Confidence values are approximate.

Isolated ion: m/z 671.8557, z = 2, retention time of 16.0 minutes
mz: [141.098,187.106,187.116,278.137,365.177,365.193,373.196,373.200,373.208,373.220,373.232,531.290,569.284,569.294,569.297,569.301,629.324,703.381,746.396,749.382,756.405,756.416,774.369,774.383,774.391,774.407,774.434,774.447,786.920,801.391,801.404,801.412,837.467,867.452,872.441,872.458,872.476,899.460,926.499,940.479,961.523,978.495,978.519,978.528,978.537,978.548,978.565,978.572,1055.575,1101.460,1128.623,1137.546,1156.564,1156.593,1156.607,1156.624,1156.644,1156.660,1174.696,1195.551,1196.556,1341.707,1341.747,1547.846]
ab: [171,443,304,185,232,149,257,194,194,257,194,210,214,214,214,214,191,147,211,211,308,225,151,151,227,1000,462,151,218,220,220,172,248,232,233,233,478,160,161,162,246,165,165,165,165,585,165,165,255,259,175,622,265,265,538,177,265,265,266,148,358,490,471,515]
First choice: TPPAPAPAAPPSTPA (90%)
Mods: none | Molecular formula: C61H95N15O19 | Mass error: +3.0 ppm | Share of listed intensity explained: 16% | Source protein: Reticulon-4 (RTN4, Q9NQC3) | Residues: 160-174 | Taxon: Homo sapiens | Order not shown by the fragments: T1-A8, P10-S12, P14-A15
Assignments:
| m/z | ion |
|---|---|
| 187.106 | y2 |
| 569.294 | y6 |
| 703.381 | b8 |
| 756.405 | b9-H2O |
| 774.407 | b9 |
| 1055.575 | b12 |
| 1156.593 | b13 |

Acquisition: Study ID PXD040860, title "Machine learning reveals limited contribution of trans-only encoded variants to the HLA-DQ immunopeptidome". Sample: Homo sapiens. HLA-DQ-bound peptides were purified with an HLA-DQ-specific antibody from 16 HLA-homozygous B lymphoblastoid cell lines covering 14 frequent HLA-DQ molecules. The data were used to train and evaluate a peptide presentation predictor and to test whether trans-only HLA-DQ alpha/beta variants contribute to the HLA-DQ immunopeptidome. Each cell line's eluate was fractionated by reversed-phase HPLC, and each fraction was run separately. Recorded for this sample: run type: fraction series; strain: IHW09043; material: HLA-homozygous B lymphoblastoid cells; medium: RPMI with 15% fetal bovine serum and sodium pyruvate; extract: HLA-DQ-bound peptides (SPVL3 antibody affinity eluate); fraction: RP-HPLC fraction 17. The samples were not digested with a protease. These spectra were measured on TripleTOF 5600.